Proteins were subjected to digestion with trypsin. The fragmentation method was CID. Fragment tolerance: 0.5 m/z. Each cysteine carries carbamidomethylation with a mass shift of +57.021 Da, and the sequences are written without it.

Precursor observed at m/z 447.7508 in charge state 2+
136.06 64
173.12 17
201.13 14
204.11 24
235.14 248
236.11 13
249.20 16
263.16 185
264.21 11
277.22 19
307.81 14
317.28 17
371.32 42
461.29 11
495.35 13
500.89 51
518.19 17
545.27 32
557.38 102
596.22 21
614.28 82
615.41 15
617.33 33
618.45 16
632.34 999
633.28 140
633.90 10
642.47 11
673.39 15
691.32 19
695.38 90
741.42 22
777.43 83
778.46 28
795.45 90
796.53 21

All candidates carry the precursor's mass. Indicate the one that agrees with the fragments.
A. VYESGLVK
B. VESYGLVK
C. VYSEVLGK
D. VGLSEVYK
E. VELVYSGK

It's C: VYSEVLGK. For the b and y ions, the match counts are 3 for A, 1 for B, 7 for C, 1 for D and 4 for E.

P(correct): 0.99
Fragment matches:
Imm-Y 136.06
y2 204.11
a2 235.14
b2 263.16
y5 545.27
y6-H2O 614.28
y6 632.34
y6 iso1 633.28
b6 691.32
y7-H2O 777.43
y7 795.45
y7 iso1 796.53